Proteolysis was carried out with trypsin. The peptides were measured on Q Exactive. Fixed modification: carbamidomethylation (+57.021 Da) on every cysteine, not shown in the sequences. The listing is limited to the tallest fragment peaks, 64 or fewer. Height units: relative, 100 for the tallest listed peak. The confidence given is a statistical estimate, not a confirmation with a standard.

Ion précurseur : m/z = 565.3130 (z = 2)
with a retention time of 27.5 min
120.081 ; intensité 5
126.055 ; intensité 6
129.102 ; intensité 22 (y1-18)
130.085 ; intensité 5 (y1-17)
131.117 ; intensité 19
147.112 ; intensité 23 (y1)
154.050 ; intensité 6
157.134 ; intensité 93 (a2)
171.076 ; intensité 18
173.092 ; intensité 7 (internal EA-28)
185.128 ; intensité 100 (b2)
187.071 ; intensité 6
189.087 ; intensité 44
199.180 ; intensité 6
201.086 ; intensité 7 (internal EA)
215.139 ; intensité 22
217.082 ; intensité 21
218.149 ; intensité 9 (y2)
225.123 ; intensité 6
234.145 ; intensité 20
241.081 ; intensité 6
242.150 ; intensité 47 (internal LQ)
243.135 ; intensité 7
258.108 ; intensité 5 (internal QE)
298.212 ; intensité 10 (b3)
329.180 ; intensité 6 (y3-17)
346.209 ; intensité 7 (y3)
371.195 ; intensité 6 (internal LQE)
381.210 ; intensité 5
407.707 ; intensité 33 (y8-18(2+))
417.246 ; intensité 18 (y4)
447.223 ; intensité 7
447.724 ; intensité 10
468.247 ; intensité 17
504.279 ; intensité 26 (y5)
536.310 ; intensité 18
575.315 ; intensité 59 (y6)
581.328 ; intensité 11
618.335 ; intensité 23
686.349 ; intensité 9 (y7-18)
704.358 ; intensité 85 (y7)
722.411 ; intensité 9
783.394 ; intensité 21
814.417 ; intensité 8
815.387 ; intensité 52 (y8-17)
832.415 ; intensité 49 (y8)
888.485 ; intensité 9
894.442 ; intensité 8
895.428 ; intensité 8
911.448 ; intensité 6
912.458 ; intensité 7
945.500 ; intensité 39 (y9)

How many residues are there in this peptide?
11 residues.

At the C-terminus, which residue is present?
K, lysine.

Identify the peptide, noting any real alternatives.
ALLQEASAQAK - 99%

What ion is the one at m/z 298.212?
The peak at m/z 298.212 is assigned to b3, which represents the first 3 residues (ALL), charge 1+.

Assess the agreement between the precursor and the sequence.
Calc. m/z 565.3142, error -2.2 ppm.

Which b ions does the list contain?
b2 and b3.

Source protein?
Laminin subunit alpha-3 (LAMA3, A0A8C0P419), residues 2043 to 2053; it is shared, with other genes numbering 1.